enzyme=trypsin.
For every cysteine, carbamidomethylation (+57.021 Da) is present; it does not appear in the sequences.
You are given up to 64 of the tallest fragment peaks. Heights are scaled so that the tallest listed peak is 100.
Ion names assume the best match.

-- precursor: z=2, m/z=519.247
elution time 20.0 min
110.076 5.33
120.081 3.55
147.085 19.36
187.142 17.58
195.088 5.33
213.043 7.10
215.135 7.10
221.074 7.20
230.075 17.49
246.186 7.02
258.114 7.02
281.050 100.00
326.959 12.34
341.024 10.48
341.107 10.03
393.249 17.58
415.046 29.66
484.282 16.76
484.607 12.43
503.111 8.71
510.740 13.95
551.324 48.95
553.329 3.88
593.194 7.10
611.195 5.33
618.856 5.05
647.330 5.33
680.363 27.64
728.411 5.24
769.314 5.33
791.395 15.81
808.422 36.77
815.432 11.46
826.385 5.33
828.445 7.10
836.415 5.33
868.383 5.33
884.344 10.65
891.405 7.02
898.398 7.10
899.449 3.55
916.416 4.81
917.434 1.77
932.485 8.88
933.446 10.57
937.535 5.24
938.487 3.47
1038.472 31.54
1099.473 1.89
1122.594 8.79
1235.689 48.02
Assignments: 246.186: y2 +VK, 393.249: y3 +F, 551.324: y5 +GT, 680.363: y6 +E, 808.422: y7 +Q, 230.075: b2 +DN, 791.395: y7-NH3, 341.107: b3-NH3, 510.740: p-NH3 2+, 120.081: Imm-F
Top candidate: DNQEGTFVK [99%]
Modifications: none
Monoisotopic mass: 1036.4825 Da
Matched intensity: 29%
Backbone bonds with an ion: 5 of 8
Neutral mass: 1036.479 Da